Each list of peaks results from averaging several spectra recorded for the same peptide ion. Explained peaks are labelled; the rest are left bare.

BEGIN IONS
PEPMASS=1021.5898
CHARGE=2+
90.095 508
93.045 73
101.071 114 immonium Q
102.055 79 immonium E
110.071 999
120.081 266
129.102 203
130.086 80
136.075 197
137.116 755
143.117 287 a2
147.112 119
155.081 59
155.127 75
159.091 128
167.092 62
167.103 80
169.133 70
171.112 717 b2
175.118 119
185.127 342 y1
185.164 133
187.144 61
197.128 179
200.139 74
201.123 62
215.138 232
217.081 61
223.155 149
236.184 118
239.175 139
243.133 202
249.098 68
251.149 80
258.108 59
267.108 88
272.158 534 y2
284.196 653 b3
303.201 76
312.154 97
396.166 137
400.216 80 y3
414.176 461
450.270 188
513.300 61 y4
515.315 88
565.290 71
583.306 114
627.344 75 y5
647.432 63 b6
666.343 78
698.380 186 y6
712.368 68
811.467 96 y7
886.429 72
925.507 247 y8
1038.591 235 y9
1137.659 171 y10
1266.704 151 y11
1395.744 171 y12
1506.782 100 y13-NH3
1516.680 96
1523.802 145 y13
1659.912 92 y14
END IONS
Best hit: AVLVK[Label:13C(6)15N(2)]QEEVINIANIQSR[Label:13C(6)15N(4)] [secure]
Mods: a heavy SILAC label on K5 and a heavy SILAC label on R18; Molecular formula: C76[13C]12H154N20[15N]6O28; Theoretical neutral mass: 2041.1651 Da; Source protein: Protein translocase subunit SecD (secD, P0AG90); Location: 384-401; Order not shown by the fragments: A1-V2

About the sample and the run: The origin of the sample is Escherichia coli. Peptides were fragmented with HCD.